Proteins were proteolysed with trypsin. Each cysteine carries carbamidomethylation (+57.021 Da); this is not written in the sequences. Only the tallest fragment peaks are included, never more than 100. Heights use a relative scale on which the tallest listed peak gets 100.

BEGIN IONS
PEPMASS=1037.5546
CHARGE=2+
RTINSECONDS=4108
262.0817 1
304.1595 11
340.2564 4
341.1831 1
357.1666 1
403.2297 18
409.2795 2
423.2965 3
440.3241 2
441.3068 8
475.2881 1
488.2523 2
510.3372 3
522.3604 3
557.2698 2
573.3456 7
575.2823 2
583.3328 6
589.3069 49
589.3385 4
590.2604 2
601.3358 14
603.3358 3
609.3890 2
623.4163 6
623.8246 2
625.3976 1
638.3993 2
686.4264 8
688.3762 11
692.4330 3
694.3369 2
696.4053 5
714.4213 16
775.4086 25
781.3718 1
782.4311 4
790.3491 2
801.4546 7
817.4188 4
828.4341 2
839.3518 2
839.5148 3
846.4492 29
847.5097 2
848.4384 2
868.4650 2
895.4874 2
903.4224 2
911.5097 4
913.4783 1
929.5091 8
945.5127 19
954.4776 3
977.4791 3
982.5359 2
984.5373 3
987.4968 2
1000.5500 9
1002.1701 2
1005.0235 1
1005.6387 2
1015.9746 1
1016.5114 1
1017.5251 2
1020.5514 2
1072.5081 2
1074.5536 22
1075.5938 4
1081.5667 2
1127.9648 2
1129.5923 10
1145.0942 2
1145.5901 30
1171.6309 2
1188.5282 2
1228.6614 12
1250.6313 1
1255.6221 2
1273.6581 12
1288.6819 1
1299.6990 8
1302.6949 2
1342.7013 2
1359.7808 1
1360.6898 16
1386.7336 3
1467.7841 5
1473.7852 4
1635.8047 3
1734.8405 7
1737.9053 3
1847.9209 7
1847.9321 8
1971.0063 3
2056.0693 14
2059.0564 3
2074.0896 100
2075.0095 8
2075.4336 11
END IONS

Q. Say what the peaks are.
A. 304.1595 y2, 403.2297 y3, 589.3069 y4, 688.3762 y5, 775.4086 y6, 846.4492 y7, 945.5127 y8, 1074.5536 y9, 1145.5901 y10, 1273.6581 y11, 1360.6898 y12, 1473.7852 y13, 1734.8405 y15, 1847.9321 y16, 340.2564 b3, 441.3068 b4, 601.3358 b5, 714.4213 b6, 801.4546 b7, 929.5091 b8, 1000.5500 b9, 1129.5923 b10, 1228.6614 b11, 1299.6990 b12, 1386.7336 b13, 828.4341 y7-H2O, 1255.6221 y11-H2O, 423.2965 b4-H2O, 583.3328 b5-H2O, 696.4053 b6-H2O, 911.5097 b8-H2O, 982.5359 b9-H2O, 1467.7841 b14-H2O, 573.3456 a5, 686.4264 a6, 2074.0896 parent, 488.2523 internal-LLTC

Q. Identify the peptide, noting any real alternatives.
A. LLLTCLSQAEVASVWVER
Match probability: 99%

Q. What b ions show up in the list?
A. b3, b4, b5, b6, b7, b8, b9, b10, b11, b12 and b13.